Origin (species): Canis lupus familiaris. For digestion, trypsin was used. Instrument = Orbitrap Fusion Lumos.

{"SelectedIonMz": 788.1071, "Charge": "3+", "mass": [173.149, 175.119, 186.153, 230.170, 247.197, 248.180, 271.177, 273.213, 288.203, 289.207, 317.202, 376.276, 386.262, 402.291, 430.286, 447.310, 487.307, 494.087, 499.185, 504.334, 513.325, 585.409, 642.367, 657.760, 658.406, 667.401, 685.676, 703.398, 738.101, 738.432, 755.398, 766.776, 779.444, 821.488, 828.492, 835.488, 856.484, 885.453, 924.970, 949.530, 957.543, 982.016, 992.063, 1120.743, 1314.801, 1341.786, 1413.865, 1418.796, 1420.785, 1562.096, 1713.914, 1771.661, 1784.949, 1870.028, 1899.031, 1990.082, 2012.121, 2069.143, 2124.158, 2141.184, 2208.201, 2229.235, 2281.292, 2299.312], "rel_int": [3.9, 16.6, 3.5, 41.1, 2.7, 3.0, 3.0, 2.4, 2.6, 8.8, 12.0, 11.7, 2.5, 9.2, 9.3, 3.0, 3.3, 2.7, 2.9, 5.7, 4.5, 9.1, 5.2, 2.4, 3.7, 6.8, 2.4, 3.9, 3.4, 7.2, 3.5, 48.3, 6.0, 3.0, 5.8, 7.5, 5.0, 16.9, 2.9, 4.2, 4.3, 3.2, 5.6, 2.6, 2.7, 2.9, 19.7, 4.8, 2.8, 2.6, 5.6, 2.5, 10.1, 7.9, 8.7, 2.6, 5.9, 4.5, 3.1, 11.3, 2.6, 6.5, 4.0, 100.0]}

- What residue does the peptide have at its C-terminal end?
  R, that is, arginine.

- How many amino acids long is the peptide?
  A total of 16 residues.

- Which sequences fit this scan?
  (+229.16)-SLM(+15.99)EQDVK(+229.16)ENEALLLR
Estimated confidence: 99%
Competing matches: none

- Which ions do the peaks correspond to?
  prec-CH4SO+++ (766.776), tag ion (230.170), y10 (1413.865), b6-CH4SO (885.453), y1 (175.119), b1 (317.202), b12-CH4SO (1784.949), b2 (430.286), a2 (402.291), y5 (585.409), a1 (289.207), y7 (828.492), b11-CH4SO (1713.914), b4-CH4SO (642.367), b3-CH4SO (513.325), y8 (957.543), b8++ (703.398), y2-NH3 (271.177), b8-CH4SO (1341.786), b12++ (924.970), y9 (1314.801), y2 (288.203)

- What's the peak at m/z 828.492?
  Ion: y7. m/z: 828.492. Corresponds to the last 7 residues (NEALLLR), charge 1+.